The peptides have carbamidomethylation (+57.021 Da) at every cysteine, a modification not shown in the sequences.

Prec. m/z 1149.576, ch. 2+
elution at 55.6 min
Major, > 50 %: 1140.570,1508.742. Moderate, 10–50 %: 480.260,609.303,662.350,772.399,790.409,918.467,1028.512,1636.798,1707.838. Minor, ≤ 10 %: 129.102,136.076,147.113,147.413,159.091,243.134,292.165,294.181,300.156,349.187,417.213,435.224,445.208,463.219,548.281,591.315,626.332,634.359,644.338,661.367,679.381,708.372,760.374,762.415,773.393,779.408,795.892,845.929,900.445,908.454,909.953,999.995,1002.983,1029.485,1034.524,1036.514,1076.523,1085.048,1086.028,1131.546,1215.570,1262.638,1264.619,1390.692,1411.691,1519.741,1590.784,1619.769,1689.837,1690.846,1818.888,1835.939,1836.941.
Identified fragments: 147.113 (y(1) +K), 294.181 (y(2) +F), 480.260 (y(3) +W), 609.303 (y(4) +E), 708.372 (y(5) +V), 779.408 (y(6) +A), 908.454 (y(7) +E), 1036.514 (y(8) +Q), 1264.619 (y(10) +DL), 1411.691 (y(11) +F), 1508.742 (y(12) +P), 1636.798 (y(13) +Q), 1707.838 (y(14) +A), 1835.939 (y(15) +K), 918.467 (y(15)++), 999.995 (y(16)++ +Y), 1028.512 (y(17)++ +G), 1085.048 (y(18)++ +L), 243.134 (b(2) +EL), 300.156 (b(3) +G), 463.219 (b(4) +Y), 591.315 (b(5) +K), 662.350 (b(6) +A), 790.409 (b(7) +Q), 1034.524 (b(9) +PF), 1262.638 (b(11) +DL), 1390.692 (b(12) +Q), 1519.741 (b(13) +E), 760.374 (b(13)++), 1590.784 (b(14) +A), 795.892 (b(14)++), 1689.837 (b(15) +V), 1818.888 (b(16) +E), 909.953 (b(16)++), 1002.983 (b(17)++ +W), 1076.523 (b(18)++ +F), 129.102 (y(1)-H2O), 1619.769 (y(13)-NH3), 445.208 (b(4)-H2O), 644.338 (b(6)-H2O), 772.399 (b(7)-H2O), 1131.546 (b(10)-H2O), 435.224 (a(4)), 634.359 (a(6)), 762.415 (a(7)), 1140.570 (p-H2O++), 292.165 (internal YK), 349.187 (internal GYK), 136.076 (imm(Y)), 159.091 (imm(W)), 1690.846 (b(15) isotope), 1836.941 (y(15) isotope)
Top hit: ELGYKAQPFDLQEAVEWFK - 99%
Modifications: none
Intensity explained: 94%
Precursor neutral mass: 2297.137 Da

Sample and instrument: Sample details: run type: standard. Fragmentation was carried out by HCD. The sample consists of synthetic peptides.